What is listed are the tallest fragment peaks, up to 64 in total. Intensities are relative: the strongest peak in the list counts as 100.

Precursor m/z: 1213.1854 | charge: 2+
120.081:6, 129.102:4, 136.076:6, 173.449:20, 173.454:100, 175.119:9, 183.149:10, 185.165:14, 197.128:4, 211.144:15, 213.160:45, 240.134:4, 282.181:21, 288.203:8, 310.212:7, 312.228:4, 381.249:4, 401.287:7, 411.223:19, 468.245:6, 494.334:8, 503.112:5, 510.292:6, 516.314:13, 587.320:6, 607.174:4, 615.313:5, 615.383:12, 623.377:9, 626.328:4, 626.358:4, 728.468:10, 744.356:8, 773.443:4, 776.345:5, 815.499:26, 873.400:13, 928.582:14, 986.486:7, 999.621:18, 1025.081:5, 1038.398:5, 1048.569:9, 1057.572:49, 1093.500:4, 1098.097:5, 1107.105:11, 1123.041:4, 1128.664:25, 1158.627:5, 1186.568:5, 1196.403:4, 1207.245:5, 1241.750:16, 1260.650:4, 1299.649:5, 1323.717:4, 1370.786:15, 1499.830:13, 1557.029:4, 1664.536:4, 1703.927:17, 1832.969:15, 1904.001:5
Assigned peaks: 120.081 Imm-F | 175.119 y1 | 183.149 internal PL-CO | 185.165 a2 | 197.128 internal VP | 211.144 internal PL | 213.160 b2 | 282.181 internal PLA | 288.203 y2 | 310.212 internal IVP | 312.228 b3 | 381.249 internal VPLA | 401.287 y3 | 411.223 internal PLAE | 468.245 internal PLAEG | 516.314 y4 | 615.313 internal PLAEGF | 615.383 y5 | 728.468 y6 | 815.499 y7 | 928.582 y8 | 999.621 y9 | 1048.569 y19-H2O++ | 1057.572 y19++ | 1098.097 y20-H2O++ | 1107.105 y20++ | 1128.664 y10 | 1241.750 y11 | 1370.786 y12 | 1499.830 y13 | 1703.927 y15 | 1832.969 y16 | 1904.001 y17
Candidate: VIVPLAEGFEEIEALSIVDILR (99%)
PTMs: none | Elemental formula: C112H185N25O34 | Calculated monoisotopic mass: 2424.3516 Da | Error: +1.9 ppm | Explained intensity: 62% | Backbone bonds with an ion: 18 of 21 | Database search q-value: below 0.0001 | Protein: YajL-like protein (SMUL_0809, A0AA86ALP7) | Neutral mass: 2424.356 Da | Order not fixed by the main ion series: V1-I2, P4-L5, G8-F9

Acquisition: Species listed for the study: Sulfurospirillum multivorans and Sulfurospirillum cavolei NBRC 109482. Experimental condition: material: cells; extract: crude extract, short SDS gel cleanup. Proteins were subjected to digestion with trypsin. Recorded with HCD fragmentation (instrument: Orbitrap Fusion).